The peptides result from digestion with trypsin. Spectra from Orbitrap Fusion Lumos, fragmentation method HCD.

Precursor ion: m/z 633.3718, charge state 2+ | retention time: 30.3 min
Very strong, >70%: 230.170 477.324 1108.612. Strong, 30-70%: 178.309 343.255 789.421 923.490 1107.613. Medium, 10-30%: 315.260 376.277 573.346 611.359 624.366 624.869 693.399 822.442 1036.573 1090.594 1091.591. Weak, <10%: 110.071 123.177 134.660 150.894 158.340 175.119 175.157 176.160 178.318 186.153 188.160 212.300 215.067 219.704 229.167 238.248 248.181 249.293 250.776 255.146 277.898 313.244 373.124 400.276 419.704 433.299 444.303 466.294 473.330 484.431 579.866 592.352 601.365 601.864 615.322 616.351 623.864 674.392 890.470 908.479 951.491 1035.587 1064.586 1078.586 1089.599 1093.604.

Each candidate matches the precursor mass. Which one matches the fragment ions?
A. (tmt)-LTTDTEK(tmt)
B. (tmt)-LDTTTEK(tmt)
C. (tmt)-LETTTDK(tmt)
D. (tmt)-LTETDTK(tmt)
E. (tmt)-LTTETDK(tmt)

D
Count of matched b and y ions: 6 for A, 4 for B, 8 for C, 12 for D and 8 for E.

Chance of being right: 99%
Annotated peaks: 230.170 cleaved tag, 477.324 y(2), 789.421 b(5), 923.490 y(6), 343.255 b(1), 376.277 y(1), 315.260 a(1), 693.399 y(4), 573.346 b(3), 822.442 y(5), 624.869 precursor-H2O++ isotope, 624.366 precursor-H2O++, 592.352 y(3), 444.303 b(2), 890.470 b(6), 674.392 b(4)